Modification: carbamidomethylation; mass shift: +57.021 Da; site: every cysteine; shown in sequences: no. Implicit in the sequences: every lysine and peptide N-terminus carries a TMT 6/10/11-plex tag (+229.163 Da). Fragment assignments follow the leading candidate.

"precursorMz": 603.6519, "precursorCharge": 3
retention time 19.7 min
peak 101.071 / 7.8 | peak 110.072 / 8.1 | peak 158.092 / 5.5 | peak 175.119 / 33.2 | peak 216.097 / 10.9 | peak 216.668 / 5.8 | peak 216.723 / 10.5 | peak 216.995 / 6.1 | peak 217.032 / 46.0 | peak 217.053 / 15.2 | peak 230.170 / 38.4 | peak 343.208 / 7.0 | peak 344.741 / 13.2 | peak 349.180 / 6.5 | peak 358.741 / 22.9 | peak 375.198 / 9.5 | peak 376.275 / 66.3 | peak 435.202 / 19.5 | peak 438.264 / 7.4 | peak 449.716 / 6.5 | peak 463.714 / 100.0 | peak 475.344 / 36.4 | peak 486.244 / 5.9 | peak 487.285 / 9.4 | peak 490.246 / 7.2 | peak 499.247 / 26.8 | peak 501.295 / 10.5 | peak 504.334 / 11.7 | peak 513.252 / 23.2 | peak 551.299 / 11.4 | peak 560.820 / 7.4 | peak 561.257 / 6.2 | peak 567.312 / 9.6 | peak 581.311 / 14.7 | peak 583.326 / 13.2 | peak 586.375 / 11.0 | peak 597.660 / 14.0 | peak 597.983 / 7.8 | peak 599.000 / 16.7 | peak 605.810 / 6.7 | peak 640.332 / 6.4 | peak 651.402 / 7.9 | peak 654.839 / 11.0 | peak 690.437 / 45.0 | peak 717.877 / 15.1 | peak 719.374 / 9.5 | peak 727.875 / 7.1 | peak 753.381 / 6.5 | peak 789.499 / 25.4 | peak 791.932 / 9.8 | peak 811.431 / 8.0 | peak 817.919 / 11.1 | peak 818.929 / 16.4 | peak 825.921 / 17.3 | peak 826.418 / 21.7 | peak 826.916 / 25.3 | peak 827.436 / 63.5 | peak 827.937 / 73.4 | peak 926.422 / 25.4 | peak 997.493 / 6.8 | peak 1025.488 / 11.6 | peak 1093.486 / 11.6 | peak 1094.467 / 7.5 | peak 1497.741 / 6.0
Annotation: 175.119 is y1 +R, 375.198 is y3 +AE, 561.257 is y5 +GE, 1093.486 is y9, 358.741 is b2++ +KE, 487.285 is b4++ +PC, 560.820 is b5++ +F, 717.877 is b8++ +QGE, 753.381 is b9++ +A, 817.919 is b10++ +E, 158.092 is y1-NH3, 597.983 is prec-NH3+++, 101.071 is imm(Q), 230.170 is tag ion
Best candidate: KEPCFQGEAER
Confidence: fairly high
Could also be: none close
Modifications: only the fixed ones | Calculated mass: 1807.9293 Da | Share of listed intensity explained: 17% | Protein match: CMP-N-acetylneuraminate-beta-galactosamide-alpha-2,3-sialyltransferase 4 (St3gal4, P61131) | Residues: 43-53 | Organism: Rattus norvegicus

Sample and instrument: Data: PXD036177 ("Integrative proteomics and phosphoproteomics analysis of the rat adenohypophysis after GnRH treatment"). Source species: Rattus norvegicus. Experimental condition: material: adenohypophysis; multiplexed conditions: negative control and GnRH (gonadorelin) treated. The proteins had been digested by trypsin. Instrument and fragmentation method: Q Exactive HF, HCD.